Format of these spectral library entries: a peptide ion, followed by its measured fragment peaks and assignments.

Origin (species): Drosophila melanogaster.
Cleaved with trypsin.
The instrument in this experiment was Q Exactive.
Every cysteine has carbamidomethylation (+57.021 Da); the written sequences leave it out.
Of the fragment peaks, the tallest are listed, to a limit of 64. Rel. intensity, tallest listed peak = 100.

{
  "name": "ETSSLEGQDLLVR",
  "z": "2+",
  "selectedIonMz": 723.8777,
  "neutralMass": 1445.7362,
  "peaks": [[1216.644, 15.9, "y11"], [1129.616, 11.7, "y10"], [1070.538, 7.2], [1042.587, 21.3, "y9"], [1025.527, 14.2], [943.437, 12.9], [929.507, 70.9, "y8"], [913.443, 10.2], [912.452, 36.2], [911.457, 24.1], [894.452, 5.0], [811.402, 8.5], [810.398, 4.6], [800.461, 71.5, "y7"], [743.440, 10.5, "y6"], [706.342, 4.2], [681.359, 4.4], [615.378, 9.0, "y5"], [613.330, 10.9], [500.356, 12.8, "y4"], [482.222, 9.6], [481.265, 3.9], [454.229, 4.1], [393.179, 9.0], [387.272, 12.0, "y3"], [387.153, 8.9, "b4-H2O"], [369.140, 19.0], [351.131, 12.5], [302.052, 3.6], [300.119, 5.1, "b3-H2O"], [279.096, 3.5], [274.189, 8.1, "y2"], [258.107, 21.0], [251.103, 8.9], [250.119, 4.0], [244.166, 5.0], [243.134, 13.1], [231.098, 11.4, "b2"], [213.086, 9.8, "b2-H2O"], [212.041, 7.8], [212.022, 8.9], [211.009, 4.6], [210.025, 100.0], [203.103, 8.7, "a2"], [187.072, 3.6], [185.092, 8.6], [178.053, 13.6], [176.020, 12.4], [175.119, 21.1, "y1"], [173.128, 11.3], [160.042, 8.7], [159.092, 3.7], [147.113, 12.7], [143.081, 11.9], [140.071, 3.5], [136.075, 31.3], [134.994, 4.3], [130.086, 9.0], [129.102, 21.1], [129.066, 4.1], [120.081, 4.6], [115.086, 16.1], [102.055, 4.5, "a1"], [101.071, 4.8, "Imm-Q"]]
}
Est. probability: 0.99